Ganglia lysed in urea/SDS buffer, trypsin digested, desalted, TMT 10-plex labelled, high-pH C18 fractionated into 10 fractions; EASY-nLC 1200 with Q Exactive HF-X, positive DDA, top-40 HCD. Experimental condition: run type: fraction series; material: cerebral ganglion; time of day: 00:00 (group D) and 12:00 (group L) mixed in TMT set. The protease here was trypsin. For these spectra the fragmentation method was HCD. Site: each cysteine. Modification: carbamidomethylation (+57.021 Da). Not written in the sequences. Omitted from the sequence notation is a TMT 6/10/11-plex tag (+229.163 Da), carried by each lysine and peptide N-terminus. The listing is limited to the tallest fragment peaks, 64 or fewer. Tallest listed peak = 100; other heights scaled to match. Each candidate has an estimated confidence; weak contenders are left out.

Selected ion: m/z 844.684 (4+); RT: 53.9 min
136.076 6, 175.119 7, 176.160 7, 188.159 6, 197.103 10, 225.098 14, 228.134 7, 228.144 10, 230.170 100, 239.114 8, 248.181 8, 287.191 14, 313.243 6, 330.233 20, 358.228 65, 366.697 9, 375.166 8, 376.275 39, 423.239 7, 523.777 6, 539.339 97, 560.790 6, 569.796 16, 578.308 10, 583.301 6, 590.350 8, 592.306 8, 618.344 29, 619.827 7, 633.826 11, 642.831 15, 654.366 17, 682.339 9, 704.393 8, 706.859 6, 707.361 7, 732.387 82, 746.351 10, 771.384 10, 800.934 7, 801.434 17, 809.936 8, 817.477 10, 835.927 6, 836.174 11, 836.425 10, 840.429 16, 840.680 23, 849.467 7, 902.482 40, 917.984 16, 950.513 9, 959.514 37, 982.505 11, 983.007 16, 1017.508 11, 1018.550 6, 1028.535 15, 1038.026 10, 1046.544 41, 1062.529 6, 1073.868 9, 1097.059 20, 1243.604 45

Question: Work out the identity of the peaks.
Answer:
  376.275 y1
  539.339 y2
  654.366 y3
  801.434 y4
  902.482 y5
  1017.508 y6
  1243.604 y8
  800.934 y9++
  917.984 y11++
  982.505 y12++
  1097.059 y14++
  287.191 b1
  358.228 b2
  618.344 b4
  732.387 b5
  959.514 b7
  1046.544 b8
  592.306 b9++
  642.831 b10++
  706.859 b11++
  771.384 b12++
  1038.026 y13-NH3++
  1028.535 b8-H2O
  583.301 b9-H2O++
  633.826 b10-H2O++
  330.233 a2
  590.350 a4
  704.393 a5
  1018.550 a8
  840.429 precursor-NH3++++
  197.103 internal SH-CO
  225.098 internal SH
  228.134 internal NL
  239.114 internal HT
  375.166 internal PYN
  136.076 imm. Y
  230.170 cleaved tag
  707.361 b11++ iso1
  840.680 precursor-NH3++++ iso1
  983.007 y12++ iso1

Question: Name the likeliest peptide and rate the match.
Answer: GAPYNLNSHTQEFSKPEDTFDYK
ID confidence: high, 99%
Other possibilities: n/a

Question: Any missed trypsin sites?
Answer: No missed sites.

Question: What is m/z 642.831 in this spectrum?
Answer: Ion b10++ is the peak at m/z 642.831: the first 10 residues (GAPYNLNSHT), charge 2+.

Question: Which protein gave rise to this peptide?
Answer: Hemocyanin type 1 (A0A7R6RYX0), residues 1938 to 1960.